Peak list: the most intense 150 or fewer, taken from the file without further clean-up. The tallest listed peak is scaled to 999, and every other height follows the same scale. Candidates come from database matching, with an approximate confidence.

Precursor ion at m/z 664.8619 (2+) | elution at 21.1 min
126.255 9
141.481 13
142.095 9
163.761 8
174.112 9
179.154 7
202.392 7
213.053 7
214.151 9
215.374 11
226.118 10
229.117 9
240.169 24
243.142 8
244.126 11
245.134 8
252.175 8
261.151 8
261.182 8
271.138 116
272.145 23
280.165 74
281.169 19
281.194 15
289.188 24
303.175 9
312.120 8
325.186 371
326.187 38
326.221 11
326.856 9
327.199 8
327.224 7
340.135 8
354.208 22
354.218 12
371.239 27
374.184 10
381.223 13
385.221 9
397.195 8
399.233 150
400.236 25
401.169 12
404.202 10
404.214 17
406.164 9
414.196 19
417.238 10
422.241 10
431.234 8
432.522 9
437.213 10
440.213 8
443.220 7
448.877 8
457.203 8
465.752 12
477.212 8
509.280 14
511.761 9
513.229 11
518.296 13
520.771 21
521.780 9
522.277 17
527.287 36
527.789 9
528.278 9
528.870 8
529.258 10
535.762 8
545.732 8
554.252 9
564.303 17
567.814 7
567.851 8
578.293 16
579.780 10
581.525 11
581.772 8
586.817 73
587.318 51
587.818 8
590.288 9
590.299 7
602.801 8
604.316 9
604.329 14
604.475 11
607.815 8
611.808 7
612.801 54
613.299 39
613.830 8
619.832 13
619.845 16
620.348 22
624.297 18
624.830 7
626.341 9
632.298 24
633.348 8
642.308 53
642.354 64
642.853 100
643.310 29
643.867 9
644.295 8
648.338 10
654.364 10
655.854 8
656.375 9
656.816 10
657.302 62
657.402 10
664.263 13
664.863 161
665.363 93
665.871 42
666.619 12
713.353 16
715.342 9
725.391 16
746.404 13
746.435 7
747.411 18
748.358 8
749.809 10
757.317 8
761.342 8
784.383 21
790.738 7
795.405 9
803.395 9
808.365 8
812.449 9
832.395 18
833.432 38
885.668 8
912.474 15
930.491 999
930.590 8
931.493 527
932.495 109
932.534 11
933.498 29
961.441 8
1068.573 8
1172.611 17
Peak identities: y3 +LER 417.238 | y7 930.491 | y7 2+ 465.752 | b3 +ERL 399.233 | b4 +Q 527.287 | b5 +E(cam) 713.353 | b6 +A 784.383 | b7 +K 912.474 | b3-H2O 381.223 | b4-H2O 509.280 | a3 371.239 | parent-H2O 2+ 655.854 | parent 2+ 664.863 | b3 isotope 400.236 | parent 2+ isotope 665.363 | parent 2+ 2nd isotope 665.871 | y7 isotope 931.493 | y7 2nd isotope 932.495 | y7 3rd isotope 933.498
Leading candidate: ERLQE(cam)AKLER
How sure: 0.65

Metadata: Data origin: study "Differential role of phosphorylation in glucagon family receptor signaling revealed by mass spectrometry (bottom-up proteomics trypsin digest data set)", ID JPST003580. Taxon: Homo sapiens. The study asks which C-terminal tail residues of glucagon-family class B1 GPCRs (GCGR, GIPR, GLP-1R) become phosphorylated after agonist stimulation. In this bottom-up dataset, HEK293-derived cells transiently expressing FLAG-tagged GCGR or GIPR were stimulated for 10 min with 1 µM native peptide agonist or DMSO vehicle. In a further GCGR experiment, cells were treated with a biotinylated agonist or antagonist and the receptor was enriched on streptavidin. Receptors were immunoprecipitated or enriched and digested with trypsin for phosphopeptide quantification. Conditions of this sample: strain: FreeStyle 293-F; material: cells; treatment: vehicle (DMSO); time: 10 min. Protein digestion was performed with trypsin.